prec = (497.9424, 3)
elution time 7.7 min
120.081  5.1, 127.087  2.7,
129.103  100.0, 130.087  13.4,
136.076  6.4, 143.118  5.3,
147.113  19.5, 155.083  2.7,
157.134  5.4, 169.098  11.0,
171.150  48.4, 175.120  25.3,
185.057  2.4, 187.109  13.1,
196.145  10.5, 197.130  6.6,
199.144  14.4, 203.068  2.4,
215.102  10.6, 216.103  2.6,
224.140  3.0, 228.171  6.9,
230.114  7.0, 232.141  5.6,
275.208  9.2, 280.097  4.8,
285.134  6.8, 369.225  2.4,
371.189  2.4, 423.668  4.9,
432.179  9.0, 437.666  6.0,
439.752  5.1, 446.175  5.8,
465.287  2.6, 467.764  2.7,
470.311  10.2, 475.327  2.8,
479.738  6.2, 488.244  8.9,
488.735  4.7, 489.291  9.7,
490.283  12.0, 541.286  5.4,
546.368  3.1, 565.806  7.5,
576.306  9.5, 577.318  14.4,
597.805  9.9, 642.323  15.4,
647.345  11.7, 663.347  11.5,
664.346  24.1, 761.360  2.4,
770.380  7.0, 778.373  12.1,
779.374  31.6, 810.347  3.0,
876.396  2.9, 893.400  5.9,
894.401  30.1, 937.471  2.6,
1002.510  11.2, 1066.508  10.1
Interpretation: VVVKEEM(ox)DASIKK 99%
Mods: oxidation on M7
Calculated mass: 1490.8014 Da
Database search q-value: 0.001
Species: Homo sapiens
Peak identities: [(147.113, "y1"), (275.208, "y2"), (475.327, "y4"), (546.368, "y5"), (937.471, "y8"), (1066.508, "y9"), (597.805, "y10^2"), (647.345, "y11^2"), (199.144, "b2"), (129.103, "y1-H2O"), (130.087, "y1-NH3"), (1002.510, "y9-CH4SO"), (565.806, "y10-CH4SO^2"), (664.346, "b12-H2O^2"), (171.150, "a2")]

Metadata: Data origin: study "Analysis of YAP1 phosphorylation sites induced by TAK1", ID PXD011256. Sample source (organism): Homo sapiens. Cleaved with trypsin. Fragmentation was carried out by HCD, with LTQ Orbitrap Elite as the instrument.